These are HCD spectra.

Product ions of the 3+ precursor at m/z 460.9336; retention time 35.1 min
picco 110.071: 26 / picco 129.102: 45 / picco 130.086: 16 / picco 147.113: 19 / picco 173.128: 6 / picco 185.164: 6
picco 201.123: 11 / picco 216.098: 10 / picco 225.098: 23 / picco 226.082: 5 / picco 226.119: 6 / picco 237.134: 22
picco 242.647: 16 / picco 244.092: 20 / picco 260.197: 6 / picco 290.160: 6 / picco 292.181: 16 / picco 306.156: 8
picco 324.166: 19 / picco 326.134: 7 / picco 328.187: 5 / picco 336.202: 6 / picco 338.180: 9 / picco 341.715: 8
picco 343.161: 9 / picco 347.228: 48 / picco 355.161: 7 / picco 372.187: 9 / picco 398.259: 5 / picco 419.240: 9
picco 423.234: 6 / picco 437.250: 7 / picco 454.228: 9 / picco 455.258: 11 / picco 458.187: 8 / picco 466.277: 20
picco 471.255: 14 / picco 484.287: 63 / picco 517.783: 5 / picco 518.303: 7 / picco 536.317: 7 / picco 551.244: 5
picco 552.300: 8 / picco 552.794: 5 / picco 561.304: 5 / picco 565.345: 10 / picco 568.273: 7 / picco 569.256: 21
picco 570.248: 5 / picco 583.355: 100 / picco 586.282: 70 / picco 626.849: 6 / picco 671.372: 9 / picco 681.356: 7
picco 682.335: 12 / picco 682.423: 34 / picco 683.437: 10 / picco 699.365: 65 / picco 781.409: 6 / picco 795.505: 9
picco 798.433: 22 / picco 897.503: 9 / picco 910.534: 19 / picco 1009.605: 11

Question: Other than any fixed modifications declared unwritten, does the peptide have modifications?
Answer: No, nothing to report.

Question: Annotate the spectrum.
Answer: 147.113 y1 +K; 260.197 y2 +L; 347.228 y3 +S; 484.287 y4 +H; 242.647 y4(2+); 583.355 y5 +V; 292.181 y5(2+); 682.423 y6 +V; 341.715 y6(2+); 795.505 y7 +L; 398.259 y7(2+); 910.534 y8 +D; 1009.605 y9 +V; 626.849 y11(2+) +NE; 372.187 b3 +KNE; 471.255 b4 +V; 586.282 b5 +D; 699.365 b6 +L; 798.433 b7 +V; 897.503 b8 +V; 517.783 b9(2+) +H; 561.304 b10(2+) +S; 129.102 y1-H2O; 130.086 y1-NH3; 466.277 y4-H2O; 565.345 y5-H2O; 226.119 b2-NH3; 355.161 b3-NH3; 454.228 b4-NH3; 568.273 b5-H2O; 569.256 b5-NH3; 681.356 b6-H2O; 682.335 b6-NH3; 781.409 b7-NH3; 552.300 b10-H2O(2+); 671.372 a6; 455.258 precursor-NH3(3+); 173.128 SL-CO internal; 201.123 SL internal; 216.098 NE-CO internal; 225.098 HS internal; 226.082 NE-H2O internal; 237.134 VH internal; 244.092 NE internal; 306.156 VHS-H2O internal; 324.166 VHS internal; 328.187 VDL internal; 336.202 VVH internal; 338.180 HSL internal; 343.161 NEV internal; 423.234 VVHS internal; 437.250 VHSL internal; 458.187 NEVD internal; 110.071 imm H

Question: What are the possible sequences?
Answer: KNEVDLVVHSLK (prob. 0.99)

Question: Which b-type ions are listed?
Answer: b3, b4, b5, b6, b7, b8, b9 and b10.